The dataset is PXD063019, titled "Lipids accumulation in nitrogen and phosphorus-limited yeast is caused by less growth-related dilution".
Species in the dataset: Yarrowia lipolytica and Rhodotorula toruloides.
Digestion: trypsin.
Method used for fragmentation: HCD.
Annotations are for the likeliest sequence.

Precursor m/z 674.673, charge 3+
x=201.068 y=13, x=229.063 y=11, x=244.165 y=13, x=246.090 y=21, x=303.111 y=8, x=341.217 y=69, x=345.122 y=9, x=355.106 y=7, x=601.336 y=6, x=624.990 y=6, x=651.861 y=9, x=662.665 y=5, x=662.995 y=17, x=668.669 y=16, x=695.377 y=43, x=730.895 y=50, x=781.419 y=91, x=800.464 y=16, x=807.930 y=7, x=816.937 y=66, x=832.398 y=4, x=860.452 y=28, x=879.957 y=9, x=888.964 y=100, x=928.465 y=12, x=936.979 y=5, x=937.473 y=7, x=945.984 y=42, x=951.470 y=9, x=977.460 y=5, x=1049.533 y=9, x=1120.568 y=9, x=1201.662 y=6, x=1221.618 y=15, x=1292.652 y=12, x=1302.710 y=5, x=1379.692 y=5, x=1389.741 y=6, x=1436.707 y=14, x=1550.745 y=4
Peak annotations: 244.165 y2; 341.217 y3; 800.464 y8; 1201.662 y12; 601.336 y12++; 1302.710 y13; 651.861 y13++; 1389.741 y14; 695.377 y14++; 730.895 y15++; 781.419 y16++; 816.937 y17++; 860.452 y18++; 888.964 y19++; 945.984 y20++; 246.090 b2; 303.111 b3; 807.930 y17-H2O++; 879.957 y19-H2O++; 936.979 y20-H2O++; 937.473 y20-NH3++; 229.063 b2-NH3; 832.398 b18-H2O++; 668.669 p-H2O+++
First choice: MNGSATASTSSARPPPPAPPK
ID confidence: 99%
Mods: none | Formula: C85H140N26O29S | Intensity explained: 81% | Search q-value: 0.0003 | From protein: protein-tyrosine-phosphatase (FGENESH: predicted gene_5.616, A0A0K3CFA7) | Species: Rhodotorula toruloides | Precursor neutral mass: 2020.997 Da